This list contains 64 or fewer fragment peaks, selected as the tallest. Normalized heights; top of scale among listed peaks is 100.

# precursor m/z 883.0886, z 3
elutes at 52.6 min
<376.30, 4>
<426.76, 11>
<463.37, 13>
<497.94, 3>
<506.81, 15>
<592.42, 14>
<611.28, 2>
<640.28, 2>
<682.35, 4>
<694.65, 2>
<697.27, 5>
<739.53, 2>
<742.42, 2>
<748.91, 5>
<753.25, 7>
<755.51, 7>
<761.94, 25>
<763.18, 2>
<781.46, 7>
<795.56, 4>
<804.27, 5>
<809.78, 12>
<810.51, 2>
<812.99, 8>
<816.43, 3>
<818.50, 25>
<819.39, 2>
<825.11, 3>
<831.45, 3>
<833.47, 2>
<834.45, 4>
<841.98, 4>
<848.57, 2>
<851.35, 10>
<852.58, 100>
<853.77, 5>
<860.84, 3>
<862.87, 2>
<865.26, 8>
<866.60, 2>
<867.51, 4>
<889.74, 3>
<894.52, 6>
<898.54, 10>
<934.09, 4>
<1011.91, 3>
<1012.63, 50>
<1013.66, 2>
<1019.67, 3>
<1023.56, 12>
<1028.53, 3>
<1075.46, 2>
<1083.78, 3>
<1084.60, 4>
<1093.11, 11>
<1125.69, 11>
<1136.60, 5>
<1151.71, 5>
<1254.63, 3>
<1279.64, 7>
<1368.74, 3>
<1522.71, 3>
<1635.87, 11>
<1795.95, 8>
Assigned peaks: 376.30: y1 | 426.76: y5^2 | 463.37: y2 | 506.81: y6^2 | 592.42: y3 | 682.35: b6 | 748.91: y10^2 | 755.51: y4 | 761.94: b13^2 | 781.46: b7 | 809.78: b14-18^2 | 812.99: y11^2 | 818.50: b14^2 | 852.58: y5 | 853.77: y5+i | 894.52: b8 | 898.54: b15^2 | 934.09: y13^2 | 1012.63: y6 | 1013.66: y6+i | 1019.67: b17-18^2 | 1023.56: b9 | 1028.53: b17^2 | 1083.78: y16^2 | 1093.11: b18^2 | 1125.69: y7 | 1136.60: b19^2 | 1151.71: b10 | 1254.63: y8 | 1279.64: b11 | 1368.74: y9 | 1522.71: b13 | 1635.87: b14 | 1795.95: b15
Proposed sequence: NETHAEVLEQQNELC[Carbamidomethyl]PYESK[TMT6plex]
Est. probability: 0.99
Lower-ranked matches: -
Chemical formula: C109[13C]4H176N29[15N]O41S | Matched intensity: 80% | Backbone bonds with an ion: 15 of 19 | Organism: Homo sapiens | Measured neutral mass: 2646.244 Da | Order not fixed by the main ion series: N1-H4, A5-E6

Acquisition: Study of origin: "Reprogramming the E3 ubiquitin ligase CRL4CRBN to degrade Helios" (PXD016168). Material from Homo sapiens was analysed. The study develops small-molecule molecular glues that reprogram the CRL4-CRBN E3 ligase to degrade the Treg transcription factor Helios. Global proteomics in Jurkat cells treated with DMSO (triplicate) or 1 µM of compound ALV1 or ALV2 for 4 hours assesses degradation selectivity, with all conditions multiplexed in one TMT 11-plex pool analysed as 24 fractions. Experimental condition: run type: fraction series; strain: Jurkat; material: cells; health: T-cell acute lymphoblastic leukemia cell line; time: 4 hours; tmt channels: vehicle (DMSO) x3, ALV1 1 µM, ALV2 1 µM; fraction: 11. Proteolysis was carried out with trypsin. MS instrument: Orbitrap Fusion Lumos | fragmentation: CID. Expect fragment mass errors of up to 0.5 m/z.